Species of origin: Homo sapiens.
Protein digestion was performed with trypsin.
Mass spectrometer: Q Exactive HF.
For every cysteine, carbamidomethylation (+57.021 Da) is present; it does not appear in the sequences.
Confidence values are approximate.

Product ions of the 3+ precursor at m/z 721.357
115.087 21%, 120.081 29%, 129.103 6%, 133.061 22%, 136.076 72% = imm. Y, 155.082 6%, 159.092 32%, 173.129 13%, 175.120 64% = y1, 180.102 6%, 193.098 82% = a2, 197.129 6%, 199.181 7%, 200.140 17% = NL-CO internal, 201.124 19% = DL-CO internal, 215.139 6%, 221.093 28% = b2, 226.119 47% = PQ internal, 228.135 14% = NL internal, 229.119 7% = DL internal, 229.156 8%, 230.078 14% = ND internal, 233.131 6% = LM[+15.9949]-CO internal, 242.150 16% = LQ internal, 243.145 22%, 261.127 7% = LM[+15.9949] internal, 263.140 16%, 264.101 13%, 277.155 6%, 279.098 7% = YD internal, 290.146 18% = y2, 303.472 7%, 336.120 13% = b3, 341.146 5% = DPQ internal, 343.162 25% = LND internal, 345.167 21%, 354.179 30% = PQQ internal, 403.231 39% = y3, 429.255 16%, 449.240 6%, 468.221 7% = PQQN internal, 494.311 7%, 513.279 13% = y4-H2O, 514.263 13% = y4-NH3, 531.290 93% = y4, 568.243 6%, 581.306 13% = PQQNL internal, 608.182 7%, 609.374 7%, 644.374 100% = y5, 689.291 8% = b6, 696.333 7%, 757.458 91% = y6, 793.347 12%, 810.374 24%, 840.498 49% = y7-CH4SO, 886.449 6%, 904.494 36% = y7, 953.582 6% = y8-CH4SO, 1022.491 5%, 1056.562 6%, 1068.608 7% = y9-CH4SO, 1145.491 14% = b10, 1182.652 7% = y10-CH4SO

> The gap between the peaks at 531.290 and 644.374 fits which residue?
That is a gap of 113.084, so it matches leucine or isoleucine (L/I) (residue mass 113.084).

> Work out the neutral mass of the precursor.
First m/z − 1.00728, then × 3: 2161.049 Da.

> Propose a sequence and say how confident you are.
GYDPQQNLNDLM[+15.9949]LLQLDR
Chance of being right: 99%